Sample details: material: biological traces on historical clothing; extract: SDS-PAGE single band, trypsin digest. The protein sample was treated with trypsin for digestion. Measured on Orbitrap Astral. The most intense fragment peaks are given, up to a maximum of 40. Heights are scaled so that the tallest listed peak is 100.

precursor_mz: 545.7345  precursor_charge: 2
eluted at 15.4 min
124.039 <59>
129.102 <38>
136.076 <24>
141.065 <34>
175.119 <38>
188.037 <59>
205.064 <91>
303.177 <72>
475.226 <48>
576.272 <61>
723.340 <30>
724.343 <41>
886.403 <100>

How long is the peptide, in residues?
10 residues.

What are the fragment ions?
175.119 [y1 +R]; 303.177 [y3 +GA]; 475.226 [y5 +GD]; 576.272 [y6 +T]; 723.340 [y7 +F]; 886.403 [y8 +Y]; 205.064 [b2 +GM[+15.9949]]; 141.065 [b2-CH4SO]; 136.076 [imm Y]

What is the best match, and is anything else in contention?
GM[+15.9949]YFTGDGAR (0.99)

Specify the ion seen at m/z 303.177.
m/z 303.177 = y3; the last 3 residues (GAR), charge 1+.

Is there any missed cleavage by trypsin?
The peptide contains none.

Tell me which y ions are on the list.
y1, y3, y5, y6, y7 and y8.

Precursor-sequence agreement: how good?
The m/z should be 545.7347 in theory, so the error is -0.5 ppm.